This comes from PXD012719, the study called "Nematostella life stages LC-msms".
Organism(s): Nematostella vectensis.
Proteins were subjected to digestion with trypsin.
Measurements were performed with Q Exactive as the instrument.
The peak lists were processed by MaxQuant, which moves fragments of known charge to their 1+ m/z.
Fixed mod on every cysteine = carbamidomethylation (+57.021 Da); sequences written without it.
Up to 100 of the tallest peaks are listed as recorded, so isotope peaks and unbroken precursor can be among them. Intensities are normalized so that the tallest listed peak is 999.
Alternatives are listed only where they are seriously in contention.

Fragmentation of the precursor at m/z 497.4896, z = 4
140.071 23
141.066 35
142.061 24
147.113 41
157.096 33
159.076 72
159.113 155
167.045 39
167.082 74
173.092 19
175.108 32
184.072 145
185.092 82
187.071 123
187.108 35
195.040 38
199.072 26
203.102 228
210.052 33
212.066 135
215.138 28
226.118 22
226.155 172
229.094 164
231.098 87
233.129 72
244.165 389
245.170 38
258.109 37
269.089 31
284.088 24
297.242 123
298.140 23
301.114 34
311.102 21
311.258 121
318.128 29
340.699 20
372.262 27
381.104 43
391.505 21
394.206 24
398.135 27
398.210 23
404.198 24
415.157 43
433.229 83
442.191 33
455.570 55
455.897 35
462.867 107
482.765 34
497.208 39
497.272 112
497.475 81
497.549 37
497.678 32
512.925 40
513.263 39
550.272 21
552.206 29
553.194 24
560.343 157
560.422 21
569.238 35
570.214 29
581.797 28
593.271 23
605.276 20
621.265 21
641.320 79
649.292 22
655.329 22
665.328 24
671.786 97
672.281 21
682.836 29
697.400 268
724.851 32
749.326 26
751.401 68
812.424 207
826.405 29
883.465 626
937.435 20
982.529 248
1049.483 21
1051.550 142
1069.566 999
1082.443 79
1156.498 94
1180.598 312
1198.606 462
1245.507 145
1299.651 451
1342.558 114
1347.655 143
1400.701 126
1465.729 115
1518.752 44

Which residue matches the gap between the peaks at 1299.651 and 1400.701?
The spacing comes out at 101.050. That corresponds to threonine (T), residue mass 101.048.

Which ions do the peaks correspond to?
{"147.113": "y1", "244.165": "y2", "372.262": "y3", "560.343": "y5", "697.400": "y6", "812.424": "y7", "883.465": "y8", "982.529": "y9", "1069.566": "y10", "1198.606": "y11", "1299.651": "y12", "1400.701": "y13", "229.094": "b2", "415.157": "b4", "226.155": "y2-H2O", "433.229": "y8-H2O²⁺", "482.765": "y9-H2O²⁺", "1051.550": "y10-H2O", "1180.598": "y11-H2O", "641.320": "y12-H2O²⁺", "212.066": "b2-NH3", "269.089": "b3-NH3", "398.135": "b4-NH3", "569.238": "b6-H2O", "570.214": "b6-NH3", "159.076": "int GE-CO", "159.113": "int SV-CO", "173.092": "int AT", "175.108": "int TT-CO", "185.092": "int TT-H2O", "187.071": "int GE", "187.108": "int SV", "203.102": "int TT", "231.098": "int TE", "258.109": "int GEA", "301.114": "int NGE", "318.128": "int TES", "245.170": "y2 M+1"}

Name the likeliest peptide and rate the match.
NNGEATTTESVADHSTKPK 99%

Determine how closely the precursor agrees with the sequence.
Using the theoretical m/z of 497.4895, one obtains an error of +0.1 ppm.

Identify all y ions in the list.
y1, y2, y3, y5, y6, y7, y8, y9, y10, y11, y12 and y13.

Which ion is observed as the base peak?
At m/z 1069.566: y10, corresponding to the last 10 residues (SVADHSTKPK), charge 1+.